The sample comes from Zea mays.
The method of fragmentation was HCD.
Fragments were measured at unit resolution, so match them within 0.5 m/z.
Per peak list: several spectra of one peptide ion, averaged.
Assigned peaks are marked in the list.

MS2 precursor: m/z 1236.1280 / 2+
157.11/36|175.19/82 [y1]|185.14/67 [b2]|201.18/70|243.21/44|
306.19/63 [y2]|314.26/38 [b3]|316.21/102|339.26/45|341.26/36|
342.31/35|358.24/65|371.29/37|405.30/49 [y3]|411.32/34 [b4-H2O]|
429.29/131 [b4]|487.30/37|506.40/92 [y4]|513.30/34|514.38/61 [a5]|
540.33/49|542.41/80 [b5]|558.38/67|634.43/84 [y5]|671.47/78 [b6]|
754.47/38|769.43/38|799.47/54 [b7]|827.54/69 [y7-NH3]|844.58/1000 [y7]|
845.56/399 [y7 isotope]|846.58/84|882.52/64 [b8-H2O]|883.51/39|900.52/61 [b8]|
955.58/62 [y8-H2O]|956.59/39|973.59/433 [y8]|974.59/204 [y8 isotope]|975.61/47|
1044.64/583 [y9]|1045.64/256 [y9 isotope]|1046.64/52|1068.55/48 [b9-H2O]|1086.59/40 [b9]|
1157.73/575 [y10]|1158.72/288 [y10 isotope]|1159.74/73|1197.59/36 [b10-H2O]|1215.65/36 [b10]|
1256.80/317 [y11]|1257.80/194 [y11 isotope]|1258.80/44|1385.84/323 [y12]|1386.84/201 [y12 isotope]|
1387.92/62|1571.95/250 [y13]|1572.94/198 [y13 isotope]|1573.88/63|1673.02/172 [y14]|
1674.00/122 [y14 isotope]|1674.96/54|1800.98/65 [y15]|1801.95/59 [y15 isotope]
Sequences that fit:
#1 LAEDLEQTWEVLAEPIQTVMR	near certain, 99%
Modified residues: none; Formula: C109H175N27O36S; Monoisotopic mass: 2470.2414 Da; Matched intensity: 84%